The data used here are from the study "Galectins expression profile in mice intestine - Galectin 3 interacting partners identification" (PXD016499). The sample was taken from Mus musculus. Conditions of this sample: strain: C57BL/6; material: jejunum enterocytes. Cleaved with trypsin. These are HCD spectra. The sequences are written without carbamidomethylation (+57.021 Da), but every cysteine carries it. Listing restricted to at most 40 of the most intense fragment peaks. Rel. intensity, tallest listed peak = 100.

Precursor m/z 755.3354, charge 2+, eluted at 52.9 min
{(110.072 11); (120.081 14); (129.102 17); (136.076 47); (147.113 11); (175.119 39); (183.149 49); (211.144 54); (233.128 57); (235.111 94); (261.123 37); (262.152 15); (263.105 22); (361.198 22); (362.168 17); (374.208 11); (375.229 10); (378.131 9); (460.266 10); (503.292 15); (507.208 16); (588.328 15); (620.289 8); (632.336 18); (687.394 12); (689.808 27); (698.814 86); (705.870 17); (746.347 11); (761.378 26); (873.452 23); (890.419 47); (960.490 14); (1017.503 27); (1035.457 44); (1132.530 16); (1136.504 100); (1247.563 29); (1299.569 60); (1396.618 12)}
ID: M(+31.99)VDDGSGEVQVWR
ID confidence: good
PTMs: dioxidation on M1 | Calculated mass: 1508.6566 Da | Error: -0.2 ppm | Share of listed intensity explained: 28% | Bond coverage: 10 of 12 | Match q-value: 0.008 | Protein: Villin-1 (Vil1, Q62468) | Protein positions: 392-404 | Taxon: Mus musculus | Observed mass: 1508.656 Da | Order not fixed by the main ion series: M1-V2, G7-E8
Fragment matches:
{(110.072 11) <unknown>; (120.081 14) <unknown>; (129.102 17) <unknown>; (136.076 47) <unknown>; (147.113 11) <unknown>; (175.119 39) <y1>; (183.149 49) <unknown>; (211.144 54) <unknown>; (233.128 57) <unknown>; (235.111 94) <a2>; (261.123 37) <unknown>; (262.152 15) <unknown>; (263.105 22) <b2>; (361.198 22) <y2>; (362.168 17) <unknown>; (374.208 11) <unknown>; (375.229 10) <unknown>; (378.131 9) <b3>; (460.266 10) <y3>; (503.292 15) <unknown>; (507.208 16) <unknown>; (588.328 15) <y4>; (620.289 8) <unknown>; (632.336 18) <unknown>; (687.394 12) <y5>; (689.808 27) <unknown>; (698.814 86) <unknown>; (705.870 17) <unknown>; (746.347 11) <unknown>; (761.378 26) <unknown>; (873.452 23) <y7>; (890.419 47) <unknown>; (960.490 14) <y8>; (1017.503 27) <y9>; (1035.457 44) <unknown>; (1132.530 16) <y10>; (1136.504 100) <unknown>; (1247.563 29) <y11>; (1299.569 60) <unknown>; (1396.618 12) <unknown>}